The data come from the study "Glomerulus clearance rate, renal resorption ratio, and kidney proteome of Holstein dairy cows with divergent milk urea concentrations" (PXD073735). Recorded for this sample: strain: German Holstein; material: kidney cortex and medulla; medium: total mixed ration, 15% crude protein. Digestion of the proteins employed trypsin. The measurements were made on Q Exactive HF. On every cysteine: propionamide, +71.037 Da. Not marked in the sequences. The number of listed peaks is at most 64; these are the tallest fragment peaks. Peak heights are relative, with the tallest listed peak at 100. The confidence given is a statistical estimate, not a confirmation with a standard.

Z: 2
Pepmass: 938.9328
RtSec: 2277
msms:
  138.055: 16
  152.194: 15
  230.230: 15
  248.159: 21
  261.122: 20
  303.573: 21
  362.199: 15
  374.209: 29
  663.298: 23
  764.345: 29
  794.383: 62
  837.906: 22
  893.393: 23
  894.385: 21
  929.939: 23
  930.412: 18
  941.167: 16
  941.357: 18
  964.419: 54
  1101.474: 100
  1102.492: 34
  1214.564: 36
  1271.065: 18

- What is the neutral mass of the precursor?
  1875.851 Da, which is the difference m/z − 1.00728 multiplied by 2.

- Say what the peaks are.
  248.159 -> y2, 362.199 -> y3, 764.345 -> y7, 893.393 -> y8, 964.419 -> y9, 1101.474 -> y10, 1214.564 -> y11, 794.383 -> y14++, 837.906 -> y15++, 663.298 -> b6, 929.939 -> prec-H2O++, 930.412 -> prec-NH3++, 261.122 -> internal-PY, 374.209 -> internal-PYL

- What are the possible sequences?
  DSSPYLIHAEGSEENTK (high)